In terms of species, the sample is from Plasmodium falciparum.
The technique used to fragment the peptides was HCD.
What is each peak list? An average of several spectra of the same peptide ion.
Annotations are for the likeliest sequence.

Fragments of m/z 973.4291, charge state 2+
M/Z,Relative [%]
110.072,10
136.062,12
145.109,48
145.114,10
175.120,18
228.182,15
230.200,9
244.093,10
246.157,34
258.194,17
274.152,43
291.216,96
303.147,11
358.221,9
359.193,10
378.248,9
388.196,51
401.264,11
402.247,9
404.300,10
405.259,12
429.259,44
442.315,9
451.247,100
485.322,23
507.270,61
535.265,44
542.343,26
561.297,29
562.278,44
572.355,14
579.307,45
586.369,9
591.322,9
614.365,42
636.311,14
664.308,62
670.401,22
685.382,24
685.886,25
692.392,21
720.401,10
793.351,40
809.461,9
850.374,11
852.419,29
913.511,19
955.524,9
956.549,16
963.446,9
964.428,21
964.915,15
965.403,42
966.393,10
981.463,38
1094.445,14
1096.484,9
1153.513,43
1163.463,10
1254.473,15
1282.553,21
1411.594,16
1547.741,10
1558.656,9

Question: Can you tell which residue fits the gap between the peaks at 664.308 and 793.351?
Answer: The match is glutamate (E): gap 129.043, residue mass 129.043.

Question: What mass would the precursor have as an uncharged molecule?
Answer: It comes to 1944.844 Da, via (m/z − 1.00728) × 2.

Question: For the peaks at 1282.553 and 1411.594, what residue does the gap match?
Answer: The interval measures 129.041 and matches glutamate (E), residue mass 129.043.

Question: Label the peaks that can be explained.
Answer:
mz,ion
291.22,y1 +K(itraq4)
451.25,y2 +C(cam)
579.31,y3 +Q
692.39,y4 +I
852.42,y5 +C(cam)
981.46,y6 +E
1096.48,y7 +D
1153.51,y8 +G
1282.55,y9 +E
1411.59,y10 +E
1558.66,y11 +F
274.15,b1 +(itraq4)-E
388.20,b2 +N
535.27,b3 +F
664.31,b4 +E
793.35,b5 +E
850.37,b6 +G
965.40,b7 +D
1094.45,b8 +E
1254.47,b9 +C(cam)
561.30,y3-H2O
562.28,y3-NH3
963.45,y6-H2O
246.16,a1
507.27,a3
636.31,a4
964.43,prec-H2O++
964.92,prec-NH3++
145.11,cleaved tag
966.39,b7 iso1

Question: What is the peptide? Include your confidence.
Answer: (itraq4)-ENFEEGDEC(cam)IQC(cam)K(itraq4) (firm, 99%)

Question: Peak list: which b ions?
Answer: b1, b2, b3, b4, b5, b6, b7, b8 and b9.